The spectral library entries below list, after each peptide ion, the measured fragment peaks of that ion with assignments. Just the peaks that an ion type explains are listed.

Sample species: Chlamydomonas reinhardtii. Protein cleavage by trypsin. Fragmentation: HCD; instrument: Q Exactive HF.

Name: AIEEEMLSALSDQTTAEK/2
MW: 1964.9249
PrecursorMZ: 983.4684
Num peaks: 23
147.1128 197 y1
157.1335 542 a2
185.1287 513 b2
241.0822 233 internal-EE-H2O
258.1448 526 y2-H2O
259.0923 321 internal-EE
314.1737 203 b3
329.1837 163 y3-H2O
370.1243 244 internal-EEE-H2O
388.1353 372 internal-EEE
443.2147 168 b4
448.2398 285 y4
549.2875 220 y5
572.2596 276 b5
677.3450 223 y6
703.2975 249 b6
792.3735 219 y7
879.4053 606 y8
992.4893 478 y9
1063.5249 407 y10
1150.5583 999 y11
1263.6461 360 y12
1394.6742 175 y13
Match probability: 99%

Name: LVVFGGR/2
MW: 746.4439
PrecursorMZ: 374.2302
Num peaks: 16
112.0872 45 imm. R-NH3
120.0810 170 imm. F
158.0925 127 y1-NH3
175.1190 269 y1
185.1649 999 a2
213.1598 378 b2
215.1142 41 y2-NH3
219.1496 106 internal-VF-CO
247.1423 59 internal-VF
272.1355 136 y3-NH3
289.1620 185 y3
419.2043 103 y4-NH3
436.2305 442 y4
518.2727 45 y5-NH3
535.2987 979 y5
634.3670 113 y6
Match probability: 99%

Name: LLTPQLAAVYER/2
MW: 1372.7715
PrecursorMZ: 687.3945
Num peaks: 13
101.0714 245 imm. Q
136.0758 321 imm. Y
175.1190 296 y1
199.1804 534 a2
227.1754 515 b2
256.1656 999 internal-LAA
339.2035 130 internal-PQL
523.7859 217 y9++
637.3306 172 y5
708.3672 396 y6
821.4500 384 y7
949.5137 166 y8
1046.5630 513 y9
Match probability: 99%

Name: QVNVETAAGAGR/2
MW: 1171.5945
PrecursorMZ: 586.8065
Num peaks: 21
101.0712 324 a1
129.0656 307 internal-AG
175.1191 651 y1
186.1237 239 internal-VN-CO
200.1395 831 a2
210.1245 320 b2-H2O
211.1078 322 b2-NH3
214.1187 172 internal-VN
228.1337 357 b2
324.1676 314 b3-H2O
325.1503 661 b3-NH3
360.1999 216 y4
424.2190 177 b4-NH3
431.2369 274 y5
502.2689 288 y6
577.8021 241 p-H2O++
603.3212 788 y7
714.3554 191 y8-H2O
732.3627 907 y8
831.4354 361 y9
945.4753 999 y10
Match probability: 99%